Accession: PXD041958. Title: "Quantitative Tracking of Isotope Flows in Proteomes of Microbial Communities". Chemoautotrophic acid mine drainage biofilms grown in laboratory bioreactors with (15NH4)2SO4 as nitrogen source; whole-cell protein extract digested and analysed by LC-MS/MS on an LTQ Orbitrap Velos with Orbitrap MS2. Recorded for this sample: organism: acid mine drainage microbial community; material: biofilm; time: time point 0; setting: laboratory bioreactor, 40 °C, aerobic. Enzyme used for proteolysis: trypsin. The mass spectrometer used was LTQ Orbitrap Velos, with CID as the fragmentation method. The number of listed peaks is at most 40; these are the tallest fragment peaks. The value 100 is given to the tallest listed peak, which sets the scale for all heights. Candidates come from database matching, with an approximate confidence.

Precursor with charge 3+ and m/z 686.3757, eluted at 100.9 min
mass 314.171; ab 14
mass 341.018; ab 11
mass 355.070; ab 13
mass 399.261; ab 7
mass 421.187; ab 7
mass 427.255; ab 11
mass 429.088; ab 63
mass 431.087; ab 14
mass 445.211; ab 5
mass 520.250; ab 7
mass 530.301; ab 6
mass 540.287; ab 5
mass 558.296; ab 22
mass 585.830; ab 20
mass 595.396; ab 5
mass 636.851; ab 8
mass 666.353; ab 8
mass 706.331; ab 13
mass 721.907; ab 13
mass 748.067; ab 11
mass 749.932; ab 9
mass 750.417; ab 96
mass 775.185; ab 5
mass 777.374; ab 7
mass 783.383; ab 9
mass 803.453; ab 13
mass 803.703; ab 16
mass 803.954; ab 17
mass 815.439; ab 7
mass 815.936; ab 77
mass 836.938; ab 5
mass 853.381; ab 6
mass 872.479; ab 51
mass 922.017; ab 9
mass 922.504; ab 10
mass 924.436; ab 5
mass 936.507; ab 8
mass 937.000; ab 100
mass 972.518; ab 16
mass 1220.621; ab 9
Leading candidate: LAEIMGAVMAQ[Deamidated]VISEPIRK
Confidence in the match: 0.75
Precursor neutral mass: 2056.105 Da
Marked peaks: y11²⁺ = 636.851; y13²⁺ = 721.907; y14²⁺ = 750.417; y15²⁺ = 815.936; y16²⁺ = 872.479; y17²⁺ = 937.000; y18²⁺ = 972.518; b3 = 314.171; b4 = 427.255; b5 = 558.296; b5-H2O = 540.287; a4 = 399.261; a5 = 530.301; internal-AEIM = 445.211